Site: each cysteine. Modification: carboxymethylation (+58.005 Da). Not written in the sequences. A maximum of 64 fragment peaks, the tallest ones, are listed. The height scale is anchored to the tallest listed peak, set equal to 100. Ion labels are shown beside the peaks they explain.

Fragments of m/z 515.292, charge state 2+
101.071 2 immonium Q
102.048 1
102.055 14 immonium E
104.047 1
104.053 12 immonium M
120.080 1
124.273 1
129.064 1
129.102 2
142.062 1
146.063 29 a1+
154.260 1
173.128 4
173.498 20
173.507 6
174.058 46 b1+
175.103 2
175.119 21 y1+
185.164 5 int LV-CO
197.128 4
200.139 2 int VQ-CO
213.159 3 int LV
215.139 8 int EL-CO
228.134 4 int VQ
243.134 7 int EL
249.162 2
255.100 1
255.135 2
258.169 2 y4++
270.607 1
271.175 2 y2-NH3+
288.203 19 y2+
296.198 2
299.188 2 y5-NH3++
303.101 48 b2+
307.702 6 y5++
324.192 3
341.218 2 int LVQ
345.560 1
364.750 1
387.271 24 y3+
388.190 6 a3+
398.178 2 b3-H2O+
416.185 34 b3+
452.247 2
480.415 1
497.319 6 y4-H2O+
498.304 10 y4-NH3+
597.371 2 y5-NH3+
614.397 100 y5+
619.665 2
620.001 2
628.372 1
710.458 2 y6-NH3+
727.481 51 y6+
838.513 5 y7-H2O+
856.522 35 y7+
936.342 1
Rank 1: (ac)-MELVQVLR
Certainty: near certain
Also possible: none found
Modified residues: acetylation on the N-terminus
Chemical formula: C45H80N12O13S
Matched intensity: 88%
Residues whose order the peaks leave open: none

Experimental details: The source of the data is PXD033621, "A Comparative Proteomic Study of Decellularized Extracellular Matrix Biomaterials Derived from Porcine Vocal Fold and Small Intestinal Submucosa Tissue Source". The sample originates from Sus scrofa. The sample: material: vocal fold; treatment: decellularized. The proteins had been digested by trypsin. Tandem mass spectra were obtained on Orbitrap Fusion.